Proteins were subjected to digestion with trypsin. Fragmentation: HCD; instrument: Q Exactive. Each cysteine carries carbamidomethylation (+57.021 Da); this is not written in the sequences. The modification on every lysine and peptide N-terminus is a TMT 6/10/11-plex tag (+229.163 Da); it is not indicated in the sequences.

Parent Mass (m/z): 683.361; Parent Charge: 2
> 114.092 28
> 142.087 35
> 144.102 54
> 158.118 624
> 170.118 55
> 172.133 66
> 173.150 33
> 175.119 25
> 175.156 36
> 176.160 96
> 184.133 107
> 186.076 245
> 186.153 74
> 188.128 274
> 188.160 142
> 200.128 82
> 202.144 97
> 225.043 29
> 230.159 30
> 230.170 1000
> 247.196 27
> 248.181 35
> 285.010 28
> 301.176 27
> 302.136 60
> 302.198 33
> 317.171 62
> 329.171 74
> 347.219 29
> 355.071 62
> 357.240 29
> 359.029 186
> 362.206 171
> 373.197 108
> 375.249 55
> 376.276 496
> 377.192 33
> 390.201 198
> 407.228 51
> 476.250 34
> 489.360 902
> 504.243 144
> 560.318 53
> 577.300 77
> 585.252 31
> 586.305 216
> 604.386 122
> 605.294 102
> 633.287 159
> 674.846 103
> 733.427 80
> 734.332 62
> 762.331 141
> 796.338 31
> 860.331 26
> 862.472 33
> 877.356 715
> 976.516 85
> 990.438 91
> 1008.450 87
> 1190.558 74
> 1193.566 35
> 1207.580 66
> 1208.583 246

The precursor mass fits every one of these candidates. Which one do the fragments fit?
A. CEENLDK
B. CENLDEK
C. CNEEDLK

Answer: C
Matched b and y ion counts: 6 for A, 6 for B and 12 for C.

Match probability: 0.99
Peak annotations:
- y1 +K, 376.276
- y2 +L, 489.360
- y3 +D, 604.386
- y4 +E, 733.427
- y5 +E, 862.472
- y6 +N, 976.516
- b1 +C, 390.201
- b2 +N, 504.243
- b3 +E, 633.287
- b4 +E, 762.331
- b5 +D, 877.356
- b6 +L, 990.438
- b5-NH3, 860.331
- a1, 362.206
- a2, 476.250
- a3, 605.294
- a4, 734.332
- precursor-NH3++, 674.846
- whole tag, 230.170